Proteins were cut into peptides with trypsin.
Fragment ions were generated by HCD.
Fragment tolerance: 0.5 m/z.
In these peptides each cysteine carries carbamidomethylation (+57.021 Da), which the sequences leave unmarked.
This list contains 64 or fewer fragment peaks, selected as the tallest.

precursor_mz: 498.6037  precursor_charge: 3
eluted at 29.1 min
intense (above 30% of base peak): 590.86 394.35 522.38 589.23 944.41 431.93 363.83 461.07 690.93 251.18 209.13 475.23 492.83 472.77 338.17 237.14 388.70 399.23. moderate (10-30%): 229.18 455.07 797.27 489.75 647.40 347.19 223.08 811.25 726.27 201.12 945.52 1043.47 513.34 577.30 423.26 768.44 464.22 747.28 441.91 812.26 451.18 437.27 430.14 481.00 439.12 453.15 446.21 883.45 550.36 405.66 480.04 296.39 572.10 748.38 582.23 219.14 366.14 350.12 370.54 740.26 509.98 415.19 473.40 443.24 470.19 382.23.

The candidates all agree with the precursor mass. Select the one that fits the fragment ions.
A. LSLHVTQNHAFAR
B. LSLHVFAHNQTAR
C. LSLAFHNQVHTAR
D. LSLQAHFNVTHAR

B, namely LSLHVFAHNQTAR.

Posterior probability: 99%
Fragment matches:
201.12  b2
347.19  y3
363.83  y6^2+
394.35  y10^3+
399.23  y7^2+
423.26  a4
431.93  y11^3+
451.18  b4
453.15  b8^2+
461.07  y12^3+
472.77  y8^2+
475.23  y4
492.83  prec-H2O^3+
522.38  y9^2+
550.36  b5
589.23  y5
590.86  y10^2+
647.40  y11^2+
690.93  y12^2+
726.27  y6
768.44  b7
797.27  y7
944.41  y8
945.52  y8 M+1
1043.47  y9